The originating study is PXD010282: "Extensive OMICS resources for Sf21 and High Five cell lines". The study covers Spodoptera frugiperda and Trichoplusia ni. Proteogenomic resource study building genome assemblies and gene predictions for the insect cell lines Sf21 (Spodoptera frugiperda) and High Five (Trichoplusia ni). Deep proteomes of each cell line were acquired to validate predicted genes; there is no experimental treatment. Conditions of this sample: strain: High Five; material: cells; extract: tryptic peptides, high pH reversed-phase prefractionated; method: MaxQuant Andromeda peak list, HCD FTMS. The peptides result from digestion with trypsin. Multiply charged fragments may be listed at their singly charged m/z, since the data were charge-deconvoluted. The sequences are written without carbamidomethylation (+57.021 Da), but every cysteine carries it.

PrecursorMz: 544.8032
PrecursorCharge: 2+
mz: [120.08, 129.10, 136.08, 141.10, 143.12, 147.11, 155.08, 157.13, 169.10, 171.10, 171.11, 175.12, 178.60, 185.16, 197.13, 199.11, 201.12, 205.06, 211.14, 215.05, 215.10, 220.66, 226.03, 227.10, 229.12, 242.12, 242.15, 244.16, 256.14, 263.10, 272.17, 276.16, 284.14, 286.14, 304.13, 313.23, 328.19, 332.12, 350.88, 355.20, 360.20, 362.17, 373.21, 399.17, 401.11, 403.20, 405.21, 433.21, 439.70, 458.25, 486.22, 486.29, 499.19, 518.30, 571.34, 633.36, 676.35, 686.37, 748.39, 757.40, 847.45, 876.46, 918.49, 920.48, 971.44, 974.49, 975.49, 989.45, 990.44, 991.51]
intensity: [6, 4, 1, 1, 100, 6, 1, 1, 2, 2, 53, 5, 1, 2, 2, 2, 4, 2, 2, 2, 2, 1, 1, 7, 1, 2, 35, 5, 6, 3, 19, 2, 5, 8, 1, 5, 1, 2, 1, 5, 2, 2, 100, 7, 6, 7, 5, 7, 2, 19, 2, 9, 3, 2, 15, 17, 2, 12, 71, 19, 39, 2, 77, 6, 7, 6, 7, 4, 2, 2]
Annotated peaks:
mz,ion
120.08,immonium F
129.10,y1-H2O+
143.12,a2+
147.11,y1+
171.11,b2+
199.11,internal PE-CO
211.14,internal LP
215.10,internal VD
227.10,internal PE
242.15,b3+
263.10,internal DF
276.16,y2+
286.14,internal AVD
355.20,y3-H2O+
362.17,internal VDF
373.21,y3+
433.21,internal AVDF
486.29,y4+
633.36,y5+
748.39,y6+
847.45,y7+
918.49,y8+
First choice: GIAVDFLPEK [0.99]
Mods: none
Share of listed intensity explained: 72%
Bond coverage: 8 of 9
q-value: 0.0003
Protein: O-acyltransferase (LOC113506955, A0A7E5WZI0)
Location: 129-138
Species: Trichoplusia ni
Precursor neutral mass: 1087.592 Da
Order not fixed by the main ion series: G1-I2